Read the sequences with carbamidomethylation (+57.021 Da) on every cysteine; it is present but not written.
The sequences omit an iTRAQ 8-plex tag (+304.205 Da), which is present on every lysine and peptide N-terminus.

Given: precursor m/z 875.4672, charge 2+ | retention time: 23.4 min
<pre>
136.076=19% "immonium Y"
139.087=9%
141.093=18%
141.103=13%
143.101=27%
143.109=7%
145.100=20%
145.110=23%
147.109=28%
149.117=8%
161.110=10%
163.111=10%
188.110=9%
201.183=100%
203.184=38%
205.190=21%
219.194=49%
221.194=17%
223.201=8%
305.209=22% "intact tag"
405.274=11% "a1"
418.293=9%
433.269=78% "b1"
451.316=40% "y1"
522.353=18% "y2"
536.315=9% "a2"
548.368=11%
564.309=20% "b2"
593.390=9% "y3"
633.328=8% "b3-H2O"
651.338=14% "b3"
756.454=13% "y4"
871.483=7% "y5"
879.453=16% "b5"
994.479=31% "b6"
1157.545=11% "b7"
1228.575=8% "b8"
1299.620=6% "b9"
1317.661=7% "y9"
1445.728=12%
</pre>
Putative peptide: QMSLDDYAAK (0.99)
Modified residues: only the fixed ones
Theoretical neutral mass: 1748.9228 Da
Precursor error: -1.7 ppm
Taxon: Microcystis aeruginosa
Measured neutral mass: 1748.920 Da
Order taken from the database: L4-D5

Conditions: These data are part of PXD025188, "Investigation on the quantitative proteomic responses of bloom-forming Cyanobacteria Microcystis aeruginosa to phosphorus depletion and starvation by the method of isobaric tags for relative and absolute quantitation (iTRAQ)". Sample origin: Microcystis aeruginosa. Conditions of this sample: strain: FACHB-905; material: cells; medium: BG-11 with varied phosphorus; time: 7 days; mixed conditions: phosphorus 5.4 mg/L (2 replicates), 0.054 mg/L (3 replicates), 0 mg/L (3 replicates); fraction: SCX fraction 6. The enzyme used for digestion was trypsin. Instrument = Q Exactive HF; fragmentation = HCD.